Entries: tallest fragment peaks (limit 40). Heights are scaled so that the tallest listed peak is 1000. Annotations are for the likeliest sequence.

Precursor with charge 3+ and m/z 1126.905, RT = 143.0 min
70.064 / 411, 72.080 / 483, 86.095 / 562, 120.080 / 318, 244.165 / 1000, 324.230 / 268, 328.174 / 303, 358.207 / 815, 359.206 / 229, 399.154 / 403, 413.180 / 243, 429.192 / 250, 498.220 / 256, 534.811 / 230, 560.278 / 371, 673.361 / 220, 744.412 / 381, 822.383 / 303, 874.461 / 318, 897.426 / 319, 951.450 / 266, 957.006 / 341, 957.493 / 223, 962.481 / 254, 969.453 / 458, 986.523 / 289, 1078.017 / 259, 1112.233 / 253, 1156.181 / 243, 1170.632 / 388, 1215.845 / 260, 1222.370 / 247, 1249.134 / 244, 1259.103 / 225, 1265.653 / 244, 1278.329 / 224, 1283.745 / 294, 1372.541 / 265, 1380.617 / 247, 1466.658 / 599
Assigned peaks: no assignments
Rank 1: no reliable match
Neutral mass: 3377.693 Da

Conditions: The sample material stems from Morus alba. Sample conditions: material: suspension culture cells; extract: total protein, phenol extraction, tryptic digest. Enzyme used for proteolysis: trypsin. Note that the data were acquired on 6550 iFunnel Q-TOF LC/MS with CID fragmentation.